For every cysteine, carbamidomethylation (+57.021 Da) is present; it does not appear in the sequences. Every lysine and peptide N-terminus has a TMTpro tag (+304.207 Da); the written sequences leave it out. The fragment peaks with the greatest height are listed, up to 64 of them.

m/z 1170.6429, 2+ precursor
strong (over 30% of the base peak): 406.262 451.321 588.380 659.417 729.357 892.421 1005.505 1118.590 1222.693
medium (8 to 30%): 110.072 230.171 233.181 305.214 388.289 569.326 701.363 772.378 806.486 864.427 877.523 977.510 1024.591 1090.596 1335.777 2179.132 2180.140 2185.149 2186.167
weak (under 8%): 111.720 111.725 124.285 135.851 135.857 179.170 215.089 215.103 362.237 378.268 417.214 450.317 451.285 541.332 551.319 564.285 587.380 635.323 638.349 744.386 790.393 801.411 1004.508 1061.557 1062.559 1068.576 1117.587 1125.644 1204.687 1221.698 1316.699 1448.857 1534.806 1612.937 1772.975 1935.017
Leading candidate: TYCYLLPTFAFAHK
ID confidence: very strong, 99%
Elemental formula: C100[13C]14H168N20[15N]4O26S
Monoisotopic mass: 2339.2633 Da
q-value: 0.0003
Protein match: Pseudouridylate synthase 1 homolog (PUS1, Q9Y606)
Location: 200-213
Fragment assignments: b5 at 1005.505 | y8 at 1222.693 | b6 at 1118.590 | y2 at 588.380 | b4 at 892.421 | y1 at 451.321 | y3 at 659.417 | b1 at 406.262 | b3 at 729.357 | y4 at 806.486 | y9 at 1335.777 | whole tag at 305.214 | a4 at 864.427 | b2 at 569.326 | a5 at 977.510 | y5 at 877.523 | a3 at 701.363 | a6 at 1090.596 | H immonium at 110.072 | y6 at 1024.591 | y7 at 1125.644 | y10 at 1448.857 | y8-H2O at 1204.687 | a2 at 541.332 | int. PTFAFA at 635.323 | a1 at 378.268 | b2-H2O at 551.319 | int. PTFAF at 564.285 | b10 at 1534.806 | int. PTFA at 417.214 | b8 at 1316.699 | y13 at 1935.017

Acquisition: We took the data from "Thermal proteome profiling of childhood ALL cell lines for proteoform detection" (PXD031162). Source organism: Homo sapiens. Sample details: material: cells; health: childhood B cell precursor acute lymphoblastic leukemia; extract: soluble protein after heat treatment; fraction: 57. Proteolysis was carried out with trypsin. Acquired on Q Exactive HF with HCD.